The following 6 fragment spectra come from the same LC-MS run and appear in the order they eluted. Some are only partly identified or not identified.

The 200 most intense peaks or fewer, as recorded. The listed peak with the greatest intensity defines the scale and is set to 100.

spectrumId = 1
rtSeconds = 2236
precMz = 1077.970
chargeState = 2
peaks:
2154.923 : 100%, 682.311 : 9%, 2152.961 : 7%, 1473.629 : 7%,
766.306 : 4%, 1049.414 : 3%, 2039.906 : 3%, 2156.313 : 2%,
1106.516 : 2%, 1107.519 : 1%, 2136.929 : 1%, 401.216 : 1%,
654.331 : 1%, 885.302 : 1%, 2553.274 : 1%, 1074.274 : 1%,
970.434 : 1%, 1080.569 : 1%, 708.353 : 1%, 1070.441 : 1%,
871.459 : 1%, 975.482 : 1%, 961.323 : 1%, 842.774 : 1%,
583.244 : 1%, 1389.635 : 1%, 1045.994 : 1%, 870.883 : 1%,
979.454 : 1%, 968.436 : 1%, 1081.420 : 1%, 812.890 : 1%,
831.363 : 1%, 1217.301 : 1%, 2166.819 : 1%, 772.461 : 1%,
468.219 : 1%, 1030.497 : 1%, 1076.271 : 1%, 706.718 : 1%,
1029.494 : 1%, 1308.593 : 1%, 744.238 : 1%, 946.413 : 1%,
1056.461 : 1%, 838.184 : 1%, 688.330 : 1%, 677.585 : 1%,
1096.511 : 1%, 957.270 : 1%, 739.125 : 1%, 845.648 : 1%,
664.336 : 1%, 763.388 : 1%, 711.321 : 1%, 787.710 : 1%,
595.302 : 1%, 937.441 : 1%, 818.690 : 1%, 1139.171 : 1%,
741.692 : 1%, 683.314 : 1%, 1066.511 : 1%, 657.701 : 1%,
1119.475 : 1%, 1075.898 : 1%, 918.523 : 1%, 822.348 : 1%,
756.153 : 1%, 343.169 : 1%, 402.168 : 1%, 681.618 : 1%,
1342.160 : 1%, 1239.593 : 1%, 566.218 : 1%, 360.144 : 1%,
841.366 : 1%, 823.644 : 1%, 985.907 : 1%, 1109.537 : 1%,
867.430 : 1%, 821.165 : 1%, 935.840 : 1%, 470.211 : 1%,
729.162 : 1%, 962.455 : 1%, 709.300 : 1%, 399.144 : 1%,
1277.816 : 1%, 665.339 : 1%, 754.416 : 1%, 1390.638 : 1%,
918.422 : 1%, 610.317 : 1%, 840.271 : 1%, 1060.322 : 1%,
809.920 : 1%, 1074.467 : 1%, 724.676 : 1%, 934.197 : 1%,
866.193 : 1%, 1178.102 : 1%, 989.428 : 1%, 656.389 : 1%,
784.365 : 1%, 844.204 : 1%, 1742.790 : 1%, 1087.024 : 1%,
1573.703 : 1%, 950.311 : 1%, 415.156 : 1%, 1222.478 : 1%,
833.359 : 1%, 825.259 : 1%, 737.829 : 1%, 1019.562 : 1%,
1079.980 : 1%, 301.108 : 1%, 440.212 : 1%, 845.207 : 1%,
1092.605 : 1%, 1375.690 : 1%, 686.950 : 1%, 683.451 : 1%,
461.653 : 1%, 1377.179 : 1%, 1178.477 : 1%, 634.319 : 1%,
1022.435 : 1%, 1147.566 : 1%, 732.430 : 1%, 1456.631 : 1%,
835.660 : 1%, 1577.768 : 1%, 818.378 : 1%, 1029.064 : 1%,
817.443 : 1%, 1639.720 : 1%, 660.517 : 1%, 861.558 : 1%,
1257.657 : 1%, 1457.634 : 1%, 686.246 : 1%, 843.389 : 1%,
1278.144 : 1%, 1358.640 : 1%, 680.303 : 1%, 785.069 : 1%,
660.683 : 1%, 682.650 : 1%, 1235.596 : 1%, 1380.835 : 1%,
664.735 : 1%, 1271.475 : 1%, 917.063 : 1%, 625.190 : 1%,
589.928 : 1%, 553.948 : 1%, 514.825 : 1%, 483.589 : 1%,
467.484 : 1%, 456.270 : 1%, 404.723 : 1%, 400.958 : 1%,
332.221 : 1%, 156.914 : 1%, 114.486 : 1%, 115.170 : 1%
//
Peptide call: GGQGDPAVPAQQPADPST(ph)PER (less likely, 35%); alternatively GGQGDPAVPAQQPADPS(ph)TPER (less likely, 20%)
Same sequence; the site is what is uncertain.
Peak assignments for the first candidate: 2154.923: prec; 682.311: b8; 1473.629: y13; 766.306: y6; 1049.414: y9; 1106.516: b12; 1107.519: b12 isotope; 401.216: y3; 583.244: b7; 1389.635: b15; 688.330: y13-H3PO4++; 683.314: b8 isotope; 566.218: b7-NH3; 1390.638: b15 isotope; 1573.703: b17; 415.156: b5

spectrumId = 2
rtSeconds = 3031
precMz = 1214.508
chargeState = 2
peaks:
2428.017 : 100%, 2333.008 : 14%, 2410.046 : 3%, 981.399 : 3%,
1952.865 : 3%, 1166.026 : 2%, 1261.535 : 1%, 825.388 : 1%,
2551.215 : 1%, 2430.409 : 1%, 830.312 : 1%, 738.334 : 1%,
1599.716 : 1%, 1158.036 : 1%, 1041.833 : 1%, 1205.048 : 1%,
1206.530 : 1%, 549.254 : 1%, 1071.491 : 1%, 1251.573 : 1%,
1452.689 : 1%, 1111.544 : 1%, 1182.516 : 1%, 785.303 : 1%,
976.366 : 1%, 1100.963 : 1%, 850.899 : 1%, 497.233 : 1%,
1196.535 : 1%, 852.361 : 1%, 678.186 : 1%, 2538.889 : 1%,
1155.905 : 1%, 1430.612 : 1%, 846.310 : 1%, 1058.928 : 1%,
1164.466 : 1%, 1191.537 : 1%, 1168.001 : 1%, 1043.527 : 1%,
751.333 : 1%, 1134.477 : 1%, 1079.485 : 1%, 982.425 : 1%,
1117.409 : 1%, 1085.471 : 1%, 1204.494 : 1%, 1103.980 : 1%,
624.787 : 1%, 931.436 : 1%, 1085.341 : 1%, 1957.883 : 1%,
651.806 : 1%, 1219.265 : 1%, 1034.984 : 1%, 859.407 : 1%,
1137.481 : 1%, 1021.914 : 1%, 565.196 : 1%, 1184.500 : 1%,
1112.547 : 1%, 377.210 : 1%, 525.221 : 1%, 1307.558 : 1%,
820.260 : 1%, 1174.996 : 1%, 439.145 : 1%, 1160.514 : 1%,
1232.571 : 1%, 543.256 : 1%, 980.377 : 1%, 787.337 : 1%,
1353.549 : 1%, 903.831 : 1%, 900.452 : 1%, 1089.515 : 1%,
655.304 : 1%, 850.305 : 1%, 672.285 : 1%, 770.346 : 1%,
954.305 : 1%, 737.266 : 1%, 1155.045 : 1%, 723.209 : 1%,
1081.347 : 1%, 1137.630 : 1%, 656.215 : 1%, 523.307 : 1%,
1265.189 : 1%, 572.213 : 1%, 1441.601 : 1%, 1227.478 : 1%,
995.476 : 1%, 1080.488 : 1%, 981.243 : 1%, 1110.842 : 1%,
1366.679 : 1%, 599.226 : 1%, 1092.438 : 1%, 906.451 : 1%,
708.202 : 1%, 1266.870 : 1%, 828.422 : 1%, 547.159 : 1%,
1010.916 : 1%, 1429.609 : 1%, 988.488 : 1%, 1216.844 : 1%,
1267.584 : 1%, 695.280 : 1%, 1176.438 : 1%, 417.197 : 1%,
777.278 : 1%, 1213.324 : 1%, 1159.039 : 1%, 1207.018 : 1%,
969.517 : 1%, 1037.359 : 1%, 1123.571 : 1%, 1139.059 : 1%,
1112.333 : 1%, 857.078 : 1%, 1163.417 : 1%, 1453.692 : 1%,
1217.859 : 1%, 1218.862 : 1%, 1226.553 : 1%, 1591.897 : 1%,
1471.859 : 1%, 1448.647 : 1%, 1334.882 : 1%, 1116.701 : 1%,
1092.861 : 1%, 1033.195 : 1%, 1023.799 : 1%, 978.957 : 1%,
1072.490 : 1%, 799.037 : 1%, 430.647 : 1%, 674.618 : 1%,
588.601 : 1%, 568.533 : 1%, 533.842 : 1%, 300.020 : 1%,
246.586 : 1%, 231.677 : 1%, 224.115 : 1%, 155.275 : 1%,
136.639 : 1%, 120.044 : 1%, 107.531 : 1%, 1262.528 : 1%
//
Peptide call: TEEDPEGAM(ox)SVVSVETSDDGTTR (about even, 50%); alternatively TEEDP(ox)EGAMSVVSVETSDDGTTR (less likely, 5%)
Same sequence; the site is what is uncertain.
Peak assignments for the first candidate: 2428.017: prec; 981.399: y9; 1261.535: b12; 1599.716: y15; 549.254: y5; 1452.689: y14; 1182.516: prec-CH4SO++; 976.366: b9; 852.361: y8; 751.333: y7; 624.787: y12-H2O++; 377.210: y3; 572.213: b5; 1429.609: b14-H2O; 1453.692: y14 isotope; 1262.528: b12 isotope

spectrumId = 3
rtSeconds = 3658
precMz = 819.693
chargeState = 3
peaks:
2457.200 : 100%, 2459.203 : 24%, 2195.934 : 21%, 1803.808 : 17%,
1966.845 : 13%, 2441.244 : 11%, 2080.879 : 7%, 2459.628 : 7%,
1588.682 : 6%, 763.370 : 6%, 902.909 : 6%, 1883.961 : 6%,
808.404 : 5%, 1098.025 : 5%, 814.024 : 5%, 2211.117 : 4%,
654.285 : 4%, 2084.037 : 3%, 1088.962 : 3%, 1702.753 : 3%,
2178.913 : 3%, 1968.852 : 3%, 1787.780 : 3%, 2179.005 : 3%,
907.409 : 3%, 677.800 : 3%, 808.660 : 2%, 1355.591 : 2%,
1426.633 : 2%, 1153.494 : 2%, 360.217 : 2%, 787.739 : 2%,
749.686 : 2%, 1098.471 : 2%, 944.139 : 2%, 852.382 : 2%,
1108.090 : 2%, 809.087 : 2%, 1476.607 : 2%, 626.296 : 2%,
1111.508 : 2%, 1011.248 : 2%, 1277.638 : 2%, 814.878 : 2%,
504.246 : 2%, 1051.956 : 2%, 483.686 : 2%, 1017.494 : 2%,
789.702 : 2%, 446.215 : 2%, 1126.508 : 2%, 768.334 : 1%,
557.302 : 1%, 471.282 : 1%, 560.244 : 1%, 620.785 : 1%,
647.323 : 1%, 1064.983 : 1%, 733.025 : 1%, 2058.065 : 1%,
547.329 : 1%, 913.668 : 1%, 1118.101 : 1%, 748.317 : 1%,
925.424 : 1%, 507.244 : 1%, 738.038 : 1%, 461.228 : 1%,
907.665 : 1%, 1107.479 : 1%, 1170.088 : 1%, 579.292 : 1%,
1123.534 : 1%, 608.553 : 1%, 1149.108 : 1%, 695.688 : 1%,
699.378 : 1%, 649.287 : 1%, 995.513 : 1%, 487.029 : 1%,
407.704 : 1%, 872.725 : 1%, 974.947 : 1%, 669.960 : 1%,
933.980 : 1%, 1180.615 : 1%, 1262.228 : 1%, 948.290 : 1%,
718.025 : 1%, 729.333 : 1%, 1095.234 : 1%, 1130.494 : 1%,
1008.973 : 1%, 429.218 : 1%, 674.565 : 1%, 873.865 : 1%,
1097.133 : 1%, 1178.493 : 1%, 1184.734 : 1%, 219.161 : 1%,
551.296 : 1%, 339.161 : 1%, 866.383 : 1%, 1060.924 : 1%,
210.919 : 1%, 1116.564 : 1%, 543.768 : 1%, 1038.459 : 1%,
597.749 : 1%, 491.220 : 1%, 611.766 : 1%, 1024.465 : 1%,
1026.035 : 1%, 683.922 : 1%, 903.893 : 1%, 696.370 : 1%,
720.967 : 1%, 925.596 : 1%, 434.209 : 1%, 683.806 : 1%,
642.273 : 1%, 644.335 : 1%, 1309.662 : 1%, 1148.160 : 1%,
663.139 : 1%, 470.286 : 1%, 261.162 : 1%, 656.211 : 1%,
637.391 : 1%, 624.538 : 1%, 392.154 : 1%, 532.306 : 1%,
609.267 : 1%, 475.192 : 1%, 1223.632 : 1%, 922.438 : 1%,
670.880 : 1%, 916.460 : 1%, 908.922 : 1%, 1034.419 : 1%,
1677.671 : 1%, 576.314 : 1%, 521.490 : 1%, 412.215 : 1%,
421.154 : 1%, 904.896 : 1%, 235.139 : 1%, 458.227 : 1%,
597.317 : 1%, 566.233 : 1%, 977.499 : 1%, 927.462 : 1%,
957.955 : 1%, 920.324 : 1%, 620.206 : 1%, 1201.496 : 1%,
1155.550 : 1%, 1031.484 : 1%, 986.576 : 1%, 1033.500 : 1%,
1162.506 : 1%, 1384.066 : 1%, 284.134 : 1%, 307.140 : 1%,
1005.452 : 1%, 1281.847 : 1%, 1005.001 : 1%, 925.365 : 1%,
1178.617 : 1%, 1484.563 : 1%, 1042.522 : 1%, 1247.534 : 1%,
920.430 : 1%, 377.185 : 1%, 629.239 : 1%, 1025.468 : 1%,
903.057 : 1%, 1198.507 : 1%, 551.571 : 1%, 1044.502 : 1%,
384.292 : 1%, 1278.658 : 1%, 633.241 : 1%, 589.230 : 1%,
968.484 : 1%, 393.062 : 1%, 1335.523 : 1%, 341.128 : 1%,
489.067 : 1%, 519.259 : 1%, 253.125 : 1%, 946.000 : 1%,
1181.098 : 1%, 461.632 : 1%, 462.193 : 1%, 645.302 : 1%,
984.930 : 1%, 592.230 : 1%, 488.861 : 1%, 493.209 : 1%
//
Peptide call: YVNNYTNSFGGEW(kyn)SAPDTM(ox)KR (more likely than not, 65%); alternatively YVNNYTNSFGGEW(kyn)SAP(ox)DTMKR (less likely, 10%)
Same sequence; the site is what is uncertain.
Peak assignments for the first candidate: 1803.808: y16; 1966.845: y17; 2080.879: y18; 1588.682: y14; 763.370: y6; 814.024: prec-NH3+++; 654.285: b5; 1088.962: y19-H2O++; 1702.753: y15; 677.800: y12++; 1111.508: y9; 620.785: y10++; 461.228: y8++; 649.287: y11++; 551.296: y4; 491.220: b4; 611.766: y10-H2O++; 1677.671: b15-NH3; 235.139: a2; 377.185: b3

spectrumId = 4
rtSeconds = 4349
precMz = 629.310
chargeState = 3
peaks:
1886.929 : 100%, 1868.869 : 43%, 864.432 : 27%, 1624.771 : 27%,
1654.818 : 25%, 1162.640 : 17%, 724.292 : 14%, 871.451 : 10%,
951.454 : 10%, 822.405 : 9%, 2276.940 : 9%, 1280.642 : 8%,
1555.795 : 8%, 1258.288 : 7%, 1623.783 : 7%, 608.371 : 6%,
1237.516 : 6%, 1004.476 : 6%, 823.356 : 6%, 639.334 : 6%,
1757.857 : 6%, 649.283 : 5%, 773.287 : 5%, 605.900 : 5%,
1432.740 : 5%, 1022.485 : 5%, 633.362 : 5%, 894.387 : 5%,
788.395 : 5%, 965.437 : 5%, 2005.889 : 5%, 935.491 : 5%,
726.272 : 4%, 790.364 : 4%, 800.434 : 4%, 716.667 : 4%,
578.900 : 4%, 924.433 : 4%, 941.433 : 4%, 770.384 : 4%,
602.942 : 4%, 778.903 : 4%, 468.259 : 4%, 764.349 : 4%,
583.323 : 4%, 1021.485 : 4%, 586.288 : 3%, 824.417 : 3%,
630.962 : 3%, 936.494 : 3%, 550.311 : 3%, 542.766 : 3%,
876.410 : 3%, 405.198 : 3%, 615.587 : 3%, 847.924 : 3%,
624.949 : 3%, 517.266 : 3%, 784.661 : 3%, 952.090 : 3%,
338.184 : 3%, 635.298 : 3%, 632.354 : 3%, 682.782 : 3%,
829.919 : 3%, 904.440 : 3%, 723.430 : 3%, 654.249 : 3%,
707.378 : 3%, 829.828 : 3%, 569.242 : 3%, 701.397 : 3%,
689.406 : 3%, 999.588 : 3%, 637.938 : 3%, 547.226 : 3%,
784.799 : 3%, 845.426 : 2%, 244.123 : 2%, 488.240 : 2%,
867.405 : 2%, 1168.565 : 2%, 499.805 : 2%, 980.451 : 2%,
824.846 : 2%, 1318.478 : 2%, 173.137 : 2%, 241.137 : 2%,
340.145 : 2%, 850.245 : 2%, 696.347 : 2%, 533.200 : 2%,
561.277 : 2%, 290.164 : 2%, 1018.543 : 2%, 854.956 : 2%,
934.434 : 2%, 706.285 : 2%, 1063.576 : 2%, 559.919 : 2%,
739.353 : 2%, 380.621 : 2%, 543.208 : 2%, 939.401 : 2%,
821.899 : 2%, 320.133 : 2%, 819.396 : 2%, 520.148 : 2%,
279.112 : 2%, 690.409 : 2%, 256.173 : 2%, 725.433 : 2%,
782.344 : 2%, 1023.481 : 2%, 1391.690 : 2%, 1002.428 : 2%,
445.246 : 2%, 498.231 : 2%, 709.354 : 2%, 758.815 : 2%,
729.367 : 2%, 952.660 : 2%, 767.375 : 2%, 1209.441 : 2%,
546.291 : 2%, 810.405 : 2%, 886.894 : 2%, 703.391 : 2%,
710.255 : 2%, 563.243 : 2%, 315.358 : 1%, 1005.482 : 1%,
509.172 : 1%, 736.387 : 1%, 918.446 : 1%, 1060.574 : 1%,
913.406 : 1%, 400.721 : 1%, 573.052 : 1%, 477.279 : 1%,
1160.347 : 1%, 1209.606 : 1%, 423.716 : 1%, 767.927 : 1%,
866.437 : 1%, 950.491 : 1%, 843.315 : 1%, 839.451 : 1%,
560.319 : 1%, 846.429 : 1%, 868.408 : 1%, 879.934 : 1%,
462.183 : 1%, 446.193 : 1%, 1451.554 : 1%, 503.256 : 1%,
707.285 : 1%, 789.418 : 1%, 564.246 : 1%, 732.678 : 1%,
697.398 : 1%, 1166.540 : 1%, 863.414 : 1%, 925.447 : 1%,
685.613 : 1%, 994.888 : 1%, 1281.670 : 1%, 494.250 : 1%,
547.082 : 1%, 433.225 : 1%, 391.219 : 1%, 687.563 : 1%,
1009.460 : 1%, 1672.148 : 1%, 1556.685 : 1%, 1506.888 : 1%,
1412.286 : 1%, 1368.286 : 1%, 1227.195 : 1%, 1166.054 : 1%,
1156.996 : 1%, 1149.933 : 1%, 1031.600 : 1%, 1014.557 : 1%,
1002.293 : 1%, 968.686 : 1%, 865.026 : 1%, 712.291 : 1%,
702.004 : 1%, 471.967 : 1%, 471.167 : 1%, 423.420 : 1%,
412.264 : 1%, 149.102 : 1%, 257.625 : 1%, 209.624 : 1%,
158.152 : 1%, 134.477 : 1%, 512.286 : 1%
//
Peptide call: KDW(ox)YDVKAPAM(ox)FNIR (more likely than not, 70%)
Peak assignments: 864.432: y7; 1624.771: y13-H2O; 1162.640: y10; 724.292: b5; 951.454: b7; 1004.476: b8-H2O; 823.356: b6; 639.334: y11++; 1757.857: y14; 1022.485: b8; 935.491: y8; 800.434: y7-CH4SO; 936.494: y8 isotope; 632.354: y5-CH4SO; 696.347: y5; 934.434: b7-NH3; 706.285: b5-H2O; 1063.576: y9; 821.899: y13++; 1023.481: b8 isotope; 767.375: y6; 703.391: y6-CH4SO; 1005.482: b8-H2O isotope; 918.446: y8-NH3; 707.285: b5-H2O isotope

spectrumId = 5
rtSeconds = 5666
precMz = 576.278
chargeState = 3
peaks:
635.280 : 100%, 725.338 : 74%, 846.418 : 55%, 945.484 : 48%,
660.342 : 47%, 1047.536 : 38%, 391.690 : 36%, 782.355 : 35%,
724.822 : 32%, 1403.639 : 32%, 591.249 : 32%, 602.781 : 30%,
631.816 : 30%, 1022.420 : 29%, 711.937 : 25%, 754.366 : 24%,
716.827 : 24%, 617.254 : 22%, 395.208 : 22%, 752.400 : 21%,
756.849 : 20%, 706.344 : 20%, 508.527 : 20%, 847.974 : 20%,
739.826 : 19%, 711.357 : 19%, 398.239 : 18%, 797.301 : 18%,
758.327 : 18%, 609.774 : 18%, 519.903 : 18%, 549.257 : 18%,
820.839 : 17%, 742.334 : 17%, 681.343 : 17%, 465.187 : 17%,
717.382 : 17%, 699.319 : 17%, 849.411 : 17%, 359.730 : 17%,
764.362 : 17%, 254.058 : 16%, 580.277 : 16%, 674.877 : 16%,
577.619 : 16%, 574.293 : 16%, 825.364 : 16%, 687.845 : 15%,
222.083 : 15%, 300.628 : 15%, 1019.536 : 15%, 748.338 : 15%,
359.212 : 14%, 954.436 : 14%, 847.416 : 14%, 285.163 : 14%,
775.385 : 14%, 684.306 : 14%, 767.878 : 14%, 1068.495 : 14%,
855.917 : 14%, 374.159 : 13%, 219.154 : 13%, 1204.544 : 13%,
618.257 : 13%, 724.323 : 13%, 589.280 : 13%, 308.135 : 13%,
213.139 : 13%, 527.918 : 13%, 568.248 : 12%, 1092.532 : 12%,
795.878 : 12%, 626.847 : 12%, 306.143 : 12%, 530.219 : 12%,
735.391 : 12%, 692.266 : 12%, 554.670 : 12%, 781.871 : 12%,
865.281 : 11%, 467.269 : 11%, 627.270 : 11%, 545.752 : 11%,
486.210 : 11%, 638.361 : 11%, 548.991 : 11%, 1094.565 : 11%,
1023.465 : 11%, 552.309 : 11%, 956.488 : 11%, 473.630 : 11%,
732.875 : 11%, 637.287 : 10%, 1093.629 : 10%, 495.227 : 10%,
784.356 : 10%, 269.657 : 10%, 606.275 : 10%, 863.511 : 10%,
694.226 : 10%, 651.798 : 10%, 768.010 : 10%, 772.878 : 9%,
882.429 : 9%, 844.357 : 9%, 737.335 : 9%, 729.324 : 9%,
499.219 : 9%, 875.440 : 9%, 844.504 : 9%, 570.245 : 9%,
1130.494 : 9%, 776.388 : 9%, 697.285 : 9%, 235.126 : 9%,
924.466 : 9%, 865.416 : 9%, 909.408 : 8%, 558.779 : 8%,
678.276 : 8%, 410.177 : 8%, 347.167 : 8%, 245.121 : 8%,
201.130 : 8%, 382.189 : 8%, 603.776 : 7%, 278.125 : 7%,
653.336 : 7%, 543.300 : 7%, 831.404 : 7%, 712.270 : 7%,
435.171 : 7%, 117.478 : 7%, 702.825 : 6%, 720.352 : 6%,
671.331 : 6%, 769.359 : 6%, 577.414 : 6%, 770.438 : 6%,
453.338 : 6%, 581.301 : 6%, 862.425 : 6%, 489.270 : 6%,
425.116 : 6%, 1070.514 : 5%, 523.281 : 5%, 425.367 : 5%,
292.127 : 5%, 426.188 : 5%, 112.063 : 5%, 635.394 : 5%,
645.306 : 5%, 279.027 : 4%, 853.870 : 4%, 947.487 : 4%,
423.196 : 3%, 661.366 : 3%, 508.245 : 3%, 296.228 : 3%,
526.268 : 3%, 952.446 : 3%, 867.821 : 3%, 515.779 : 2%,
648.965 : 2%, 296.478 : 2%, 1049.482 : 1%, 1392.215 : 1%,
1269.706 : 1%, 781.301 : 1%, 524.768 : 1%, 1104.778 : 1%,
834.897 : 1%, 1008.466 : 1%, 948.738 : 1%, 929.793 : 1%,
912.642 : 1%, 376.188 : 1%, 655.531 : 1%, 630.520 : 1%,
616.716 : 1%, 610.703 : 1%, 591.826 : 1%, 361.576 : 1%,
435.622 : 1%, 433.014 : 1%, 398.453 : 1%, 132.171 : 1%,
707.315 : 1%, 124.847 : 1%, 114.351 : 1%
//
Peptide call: TGHGGPQFVADHPFLF (more likely than not, 80%)
Peak assignments: 635.280: b7; 846.418: y7; 945.484: y8; 660.342: y5; 391.690: b8++; 782.355: b8; 602.781: b12++; 754.366: a8; 764.362: b8-H2O; 687.845: y12++; 847.416: y7 isotope; 775.385: y6; 1204.544: b12; 1092.532: y9; 772.878: b15-NH3++; 776.388: y6 isotope; 924.466: a10; 410.177: b5; 382.189: internal-HPF; 278.125: b3-H2O; 523.281: y4; 423.196: internal-VADH; 952.446: b10; 1049.482: b11-H2O

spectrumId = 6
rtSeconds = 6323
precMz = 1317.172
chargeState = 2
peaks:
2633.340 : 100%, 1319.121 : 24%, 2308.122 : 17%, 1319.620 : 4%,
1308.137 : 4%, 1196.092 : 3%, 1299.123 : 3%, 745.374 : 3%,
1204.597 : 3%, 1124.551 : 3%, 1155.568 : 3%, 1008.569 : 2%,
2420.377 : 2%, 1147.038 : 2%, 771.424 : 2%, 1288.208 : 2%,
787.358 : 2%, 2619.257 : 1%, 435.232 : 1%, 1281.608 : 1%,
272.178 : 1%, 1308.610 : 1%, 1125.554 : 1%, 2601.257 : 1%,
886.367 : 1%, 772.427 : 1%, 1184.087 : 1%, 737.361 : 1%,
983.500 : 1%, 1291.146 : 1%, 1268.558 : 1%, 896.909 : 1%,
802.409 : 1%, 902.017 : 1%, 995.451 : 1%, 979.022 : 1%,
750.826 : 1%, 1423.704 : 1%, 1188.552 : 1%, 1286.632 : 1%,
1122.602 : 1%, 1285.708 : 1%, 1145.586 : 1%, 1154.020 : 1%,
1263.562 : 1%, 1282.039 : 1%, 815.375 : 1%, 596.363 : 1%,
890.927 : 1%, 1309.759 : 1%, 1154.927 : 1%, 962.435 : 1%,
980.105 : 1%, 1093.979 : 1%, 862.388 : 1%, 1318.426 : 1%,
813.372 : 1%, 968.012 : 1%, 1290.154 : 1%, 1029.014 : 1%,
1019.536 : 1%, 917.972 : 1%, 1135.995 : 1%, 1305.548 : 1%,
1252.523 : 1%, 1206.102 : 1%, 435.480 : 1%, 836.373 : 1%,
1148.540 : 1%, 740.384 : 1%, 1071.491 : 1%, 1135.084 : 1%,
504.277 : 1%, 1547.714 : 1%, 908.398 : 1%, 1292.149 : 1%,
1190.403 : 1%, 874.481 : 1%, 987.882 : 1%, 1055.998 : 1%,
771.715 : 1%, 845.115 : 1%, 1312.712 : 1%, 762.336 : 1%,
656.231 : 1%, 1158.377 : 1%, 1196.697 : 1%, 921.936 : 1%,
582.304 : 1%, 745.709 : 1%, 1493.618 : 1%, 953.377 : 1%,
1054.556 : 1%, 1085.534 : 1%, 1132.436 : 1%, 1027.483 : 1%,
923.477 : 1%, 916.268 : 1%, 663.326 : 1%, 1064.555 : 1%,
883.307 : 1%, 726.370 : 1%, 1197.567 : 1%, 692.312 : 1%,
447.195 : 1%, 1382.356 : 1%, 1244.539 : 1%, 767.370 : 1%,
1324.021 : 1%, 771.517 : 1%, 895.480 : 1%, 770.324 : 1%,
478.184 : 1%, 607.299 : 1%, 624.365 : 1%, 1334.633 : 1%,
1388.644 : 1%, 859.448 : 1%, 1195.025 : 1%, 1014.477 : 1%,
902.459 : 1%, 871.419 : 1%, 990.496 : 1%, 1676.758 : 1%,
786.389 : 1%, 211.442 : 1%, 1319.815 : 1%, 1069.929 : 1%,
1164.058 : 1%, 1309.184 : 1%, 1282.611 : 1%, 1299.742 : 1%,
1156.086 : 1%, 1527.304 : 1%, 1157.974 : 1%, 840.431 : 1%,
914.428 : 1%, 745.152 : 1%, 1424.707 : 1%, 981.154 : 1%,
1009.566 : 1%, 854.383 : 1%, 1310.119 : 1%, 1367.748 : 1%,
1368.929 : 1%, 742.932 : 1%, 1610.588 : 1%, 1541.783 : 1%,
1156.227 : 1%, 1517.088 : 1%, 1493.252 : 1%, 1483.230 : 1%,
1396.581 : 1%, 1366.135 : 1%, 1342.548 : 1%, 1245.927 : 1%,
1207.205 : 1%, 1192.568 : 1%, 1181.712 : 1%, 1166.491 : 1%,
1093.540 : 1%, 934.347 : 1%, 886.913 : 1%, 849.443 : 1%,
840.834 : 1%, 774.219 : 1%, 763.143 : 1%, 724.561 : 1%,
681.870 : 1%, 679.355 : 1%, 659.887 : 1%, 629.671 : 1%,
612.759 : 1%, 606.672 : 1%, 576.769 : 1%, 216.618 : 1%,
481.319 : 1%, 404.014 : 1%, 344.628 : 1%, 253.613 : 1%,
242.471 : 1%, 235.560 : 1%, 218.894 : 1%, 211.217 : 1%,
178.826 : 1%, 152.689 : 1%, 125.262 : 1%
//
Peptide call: LIVPNSN(deam)GVITTTPTPPGQYFYPR (more likely than not, 65%); alternatively LIVPN(deam)SNGVITTTPTPPGQYFYPR (less likely, 15%)
Same sequence; the site is what is uncertain.
Peak assignments for the first candidate: 2308.122: y21; 745.374: y5; 1124.551: y9; 1008.569: b10; 435.232: y3; 1125.554: y9 isotope; 1423.704: y12; 582.304: y4; 1027.483: y8; 895.480: b9; 624.365: b6; 1424.707: y12 isotope; 1009.566: b10 isotope

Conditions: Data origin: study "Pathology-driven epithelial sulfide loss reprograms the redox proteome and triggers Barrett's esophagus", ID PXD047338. The sample was taken from Homo sapiens. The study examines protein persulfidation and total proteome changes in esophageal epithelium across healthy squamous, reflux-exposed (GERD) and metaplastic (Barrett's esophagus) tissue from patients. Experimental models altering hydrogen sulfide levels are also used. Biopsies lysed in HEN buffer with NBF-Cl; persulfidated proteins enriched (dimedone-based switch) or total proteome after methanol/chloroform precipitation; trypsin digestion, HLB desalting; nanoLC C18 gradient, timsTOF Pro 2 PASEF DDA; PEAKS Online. Experimental condition: material: esophageal biopsy. Proteolysis was carried out with trypsin. MS instrument: timsTOF Pro 2.